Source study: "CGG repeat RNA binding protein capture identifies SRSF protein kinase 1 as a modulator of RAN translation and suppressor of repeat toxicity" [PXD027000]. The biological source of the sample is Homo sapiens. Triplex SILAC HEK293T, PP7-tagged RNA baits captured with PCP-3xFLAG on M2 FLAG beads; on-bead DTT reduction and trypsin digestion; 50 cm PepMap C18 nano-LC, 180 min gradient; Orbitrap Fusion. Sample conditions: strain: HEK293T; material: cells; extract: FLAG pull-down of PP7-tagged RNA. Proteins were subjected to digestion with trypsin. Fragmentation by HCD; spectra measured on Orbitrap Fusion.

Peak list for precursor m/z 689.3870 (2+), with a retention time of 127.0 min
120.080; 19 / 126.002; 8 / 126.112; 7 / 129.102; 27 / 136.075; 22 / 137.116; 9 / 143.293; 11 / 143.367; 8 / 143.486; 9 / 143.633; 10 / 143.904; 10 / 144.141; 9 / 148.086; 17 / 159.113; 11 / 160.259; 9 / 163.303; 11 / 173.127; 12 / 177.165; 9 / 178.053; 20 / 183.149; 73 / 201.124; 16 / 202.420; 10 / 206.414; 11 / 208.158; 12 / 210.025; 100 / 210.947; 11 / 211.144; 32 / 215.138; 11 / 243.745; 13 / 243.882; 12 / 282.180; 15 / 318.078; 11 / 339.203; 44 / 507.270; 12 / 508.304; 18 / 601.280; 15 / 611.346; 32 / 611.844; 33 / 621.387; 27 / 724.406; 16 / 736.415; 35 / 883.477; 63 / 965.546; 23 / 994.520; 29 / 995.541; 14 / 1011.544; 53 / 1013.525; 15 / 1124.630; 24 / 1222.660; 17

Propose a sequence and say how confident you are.
1. GVPLQFDINSVGK[Label:2H(4)]: 99%

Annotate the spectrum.
120.080  immonium F
129.102  a2
208.158  y2
339.203  int. PLQ
508.304  y5
611.346  y11++
611.844  y11++ iso1
621.387  y6
736.415  y7
883.477  y8
994.520  y9-NH3
1011.544  y9
1124.630  y10

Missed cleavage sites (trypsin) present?
The peptide contains none.